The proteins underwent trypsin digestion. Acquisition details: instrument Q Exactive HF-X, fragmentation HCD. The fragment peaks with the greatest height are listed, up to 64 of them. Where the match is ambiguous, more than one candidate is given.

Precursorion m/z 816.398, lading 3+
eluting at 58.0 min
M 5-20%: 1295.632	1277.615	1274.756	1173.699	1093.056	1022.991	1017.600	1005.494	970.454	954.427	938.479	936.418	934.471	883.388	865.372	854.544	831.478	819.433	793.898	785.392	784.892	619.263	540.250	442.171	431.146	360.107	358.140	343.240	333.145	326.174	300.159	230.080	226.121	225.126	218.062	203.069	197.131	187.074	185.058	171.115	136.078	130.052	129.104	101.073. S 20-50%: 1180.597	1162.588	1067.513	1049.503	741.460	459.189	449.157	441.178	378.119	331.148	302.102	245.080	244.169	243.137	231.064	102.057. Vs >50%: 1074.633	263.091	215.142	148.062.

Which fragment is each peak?
102.06 a1
130.05 y1-H2O
136.08 imm. Y
148.06 y1
171.12 internal-GL
187.07 internal-EG
203.07 internal-DD-CO
215.14 a2
225.13 b2-H2O
231.06 internal-DD
243.14 b2
245.08 y2-H2O
263.09 y2
300.16 internal-IEG
302.10 internal-ADD
326.17 b3-H2O
360.11 y3-H2O
378.12 y3
431.15 y4-H2O
449.16 y4
619.26 y6
784.89 b14-H2O(2+)
785.39 b14-NH3(2+)
793.90 b14(2+)
865.37 b8-H2O
883.39 b8
934.47 b17-H2O(2+)
936.42 b9-H2O
954.43 b9
1049.50 b10-H2O
1067.51 b10
1093.06 b20(2+)
1162.59 b11-H2O
1180.60 b11
1277.62 b12-H2O
1295.63 b12

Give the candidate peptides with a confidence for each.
{"ELTSEDHAALIDKYIEGLADDE": "firm, 99%"}